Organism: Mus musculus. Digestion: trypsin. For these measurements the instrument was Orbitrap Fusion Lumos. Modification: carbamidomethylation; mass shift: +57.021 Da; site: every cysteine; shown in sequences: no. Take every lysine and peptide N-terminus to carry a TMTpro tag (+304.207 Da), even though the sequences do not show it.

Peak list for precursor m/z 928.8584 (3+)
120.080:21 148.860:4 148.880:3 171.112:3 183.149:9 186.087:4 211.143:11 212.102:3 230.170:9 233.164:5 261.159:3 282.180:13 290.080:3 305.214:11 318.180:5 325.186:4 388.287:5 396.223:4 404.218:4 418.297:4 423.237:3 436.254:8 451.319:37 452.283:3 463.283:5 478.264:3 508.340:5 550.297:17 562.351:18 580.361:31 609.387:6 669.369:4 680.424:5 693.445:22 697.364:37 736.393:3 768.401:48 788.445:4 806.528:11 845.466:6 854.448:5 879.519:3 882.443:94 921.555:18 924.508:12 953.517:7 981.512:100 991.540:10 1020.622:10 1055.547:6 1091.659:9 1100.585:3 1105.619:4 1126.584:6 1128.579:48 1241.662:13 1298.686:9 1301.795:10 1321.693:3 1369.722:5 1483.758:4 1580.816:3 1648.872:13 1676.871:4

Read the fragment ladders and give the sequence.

The precursor ion (m/z 928.8584, charge 3+) has a neutral mass of 2783.553 Da.

We read the y series from the C-terminus, starting from water plus a proton (19.018):
y1 451.319: +432.301 = K(+304.21)
y2 580.361: +129.042 = E
y3 693.445: +113.084 = L/I
y4 806.528: +113.083 = L/I
y5 921.555: +115.027 = D
y6 1020.622: +99.067 = V
y7 1091.659: +71.037 = A
y9 1301.795: +210.136 = perhaps L/I + P (order unknown)
From the final y ion to the full peptide (MH+): 1482.77 = an unresolved gap

b ions, from the N-terminus, starting at a proton (1.007):
b1 436.254: +435.247 = M with the terminal +304.21
b2 550.297: +114.043 = N
b3 697.364: +147.067 = F
b4 768.401: +71.037 = A
b5 882.443: +114.042 = N
b6 981.512: +99.069 = V
b7 1128.579: +147.067 = F
b8 1241.662: +113.083 = L/I
b9 1298.686: +57.024 = G
b10 1369.722: +71.036 = A
b11 1483.758: +114.036 = N
b12 1580.816: +97.058 = P

Across the two ladders, b 1580.816 to the complement of y 1091.659: 113.09 = L/I

Matched peptide: MNFANVFIGANPLAVDLLEK. Calculated mass: 2783.554 Da. Caveat: nothing in these steps tells L from I.

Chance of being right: 99%
Fragment annotation: 451.319 [y1]; 580.361 [y2]; 693.445 [y3]; 806.528 [y4]; 921.555 [y5]; 1020.622 [y6]; 1091.659 [y7]; 1301.795 [y9]; 436.254 [b1]; 550.297 [b2]; 697.364 [b3]; 768.401 [b4]; 882.443 [b5]; 981.512 [b6]; 1128.579 [b7]; 1241.662 [b8]; 1298.686 [b9]; 1369.722 [b10]; 1483.758 [b11]; 1580.816 [b12]; 562.351 [y2-H2O]; 1676.871 [b13-NH3]; 669.369 [a3]; 854.448 [a5]; 953.517 [a6]; 1100.585 [a7]; 171.112 [int IG]; 183.149 [int PL-CO]; 186.087 [int AN]; 211.143 [int PL]; 212.102 [int NP]; 233.164 [int FI-CO]; 261.159 [int FI]; 282.180 [int PLA]; 318.180 [int FIG]; 325.186 [int NPL]; 396.223 [int ANPL]; 120.080 [F immonium]; 305.214 [cleaved tag]